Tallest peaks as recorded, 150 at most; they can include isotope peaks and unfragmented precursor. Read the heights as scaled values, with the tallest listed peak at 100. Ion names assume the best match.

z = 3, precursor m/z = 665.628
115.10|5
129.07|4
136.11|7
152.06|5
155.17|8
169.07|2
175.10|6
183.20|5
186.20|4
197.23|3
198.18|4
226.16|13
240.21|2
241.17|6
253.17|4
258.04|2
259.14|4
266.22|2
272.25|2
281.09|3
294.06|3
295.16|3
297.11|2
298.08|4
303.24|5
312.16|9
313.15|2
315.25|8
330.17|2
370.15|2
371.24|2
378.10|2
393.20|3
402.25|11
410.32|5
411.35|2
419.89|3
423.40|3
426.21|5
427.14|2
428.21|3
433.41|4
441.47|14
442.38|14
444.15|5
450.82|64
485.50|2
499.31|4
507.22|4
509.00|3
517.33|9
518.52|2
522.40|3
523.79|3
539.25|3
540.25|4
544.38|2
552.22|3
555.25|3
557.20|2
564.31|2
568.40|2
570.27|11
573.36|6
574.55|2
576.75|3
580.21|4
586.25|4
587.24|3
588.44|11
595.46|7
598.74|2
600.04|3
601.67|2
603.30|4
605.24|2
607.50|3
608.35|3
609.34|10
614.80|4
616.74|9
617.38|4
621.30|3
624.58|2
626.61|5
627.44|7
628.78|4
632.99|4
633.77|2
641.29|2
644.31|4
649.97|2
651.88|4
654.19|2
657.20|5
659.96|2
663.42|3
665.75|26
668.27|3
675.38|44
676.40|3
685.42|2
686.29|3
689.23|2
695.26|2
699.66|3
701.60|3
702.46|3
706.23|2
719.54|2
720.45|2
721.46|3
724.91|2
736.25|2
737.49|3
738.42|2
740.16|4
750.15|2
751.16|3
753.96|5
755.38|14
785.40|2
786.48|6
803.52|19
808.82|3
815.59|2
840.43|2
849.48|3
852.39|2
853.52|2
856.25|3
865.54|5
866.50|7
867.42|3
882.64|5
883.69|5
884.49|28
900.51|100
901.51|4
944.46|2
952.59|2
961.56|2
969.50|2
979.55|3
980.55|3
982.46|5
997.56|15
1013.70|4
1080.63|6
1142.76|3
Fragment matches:
  175.10 y1
  303.24 y2
  402.25 y3
  517.33 y4
  588.44 y5
  675.38 y6
  803.52 y7
  900.51 y8
  450.82 y8++
  281.09 b2
  539.25 b4
  668.27 b5
  982.46 b8
  183.20 b2-H3PO4
  312.16 b3-H3PO4
  570.27 b5-H3PO4
  755.38 b7-H3PO4
  884.49 b8-H3PO4
  997.56 b9-H3PO4
  253.17 a2
  518.52 y4 13C
  676.40 y6 13C
  901.51 y8 13C
Candidate: S(ph)LEEEGQELPQSADVQR (99%)
Monoisotopic mass: 1993.8630 Da
Matched intensity: 44%
Bonds covered: 12 of 16

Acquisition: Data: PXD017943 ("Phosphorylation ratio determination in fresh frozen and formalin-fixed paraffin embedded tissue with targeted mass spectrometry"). Biological source: Homo sapiens. Sample details: material: formalin-fixed paraffin-embedded brain tissue; clinical group: glioblastoma multiforme. Instrument = Orbitrap Fusion Lumos. Fragment m/z values are accurate only to about 0.5.